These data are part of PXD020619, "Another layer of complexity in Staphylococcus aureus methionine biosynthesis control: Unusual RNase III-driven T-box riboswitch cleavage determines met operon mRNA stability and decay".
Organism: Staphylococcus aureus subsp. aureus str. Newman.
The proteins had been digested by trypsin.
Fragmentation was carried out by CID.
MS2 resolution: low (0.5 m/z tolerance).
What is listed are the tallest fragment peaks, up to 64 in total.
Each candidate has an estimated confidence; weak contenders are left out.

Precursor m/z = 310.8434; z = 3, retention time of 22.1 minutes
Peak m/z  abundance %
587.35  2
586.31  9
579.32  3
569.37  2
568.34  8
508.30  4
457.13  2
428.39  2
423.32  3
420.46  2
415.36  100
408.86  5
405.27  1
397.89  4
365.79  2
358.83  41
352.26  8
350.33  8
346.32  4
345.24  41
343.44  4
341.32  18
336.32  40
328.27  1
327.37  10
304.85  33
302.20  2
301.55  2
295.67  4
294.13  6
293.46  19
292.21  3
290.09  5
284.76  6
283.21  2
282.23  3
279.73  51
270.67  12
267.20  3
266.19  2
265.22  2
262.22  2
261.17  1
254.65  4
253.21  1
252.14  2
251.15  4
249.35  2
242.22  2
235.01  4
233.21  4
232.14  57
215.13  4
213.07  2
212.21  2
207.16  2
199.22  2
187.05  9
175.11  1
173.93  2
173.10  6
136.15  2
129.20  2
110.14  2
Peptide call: TLHAYLGR 0.99
Mods: none | Molecular formula: C42H67N13O11 | Calculated monoisotopic mass: 929.5083 Da | Mass error: +0.1 ppm | Organism: Staphylococcus aureus | Neutral mass: 929.508 Da
Matched peaks:
187.05	a2
232.14	y2
254.65	y4++
293.46	b5++
304.85	prec-H2O+++
341.32	b6-H2O++
345.24	y3
352.26	b3
358.83	y6++
415.36	y7++
423.32	b4
508.30	y4
568.34	b5-H2O
569.37	b5-H2O M+1
579.32	y5
586.31	b5
587.35	b5 M+1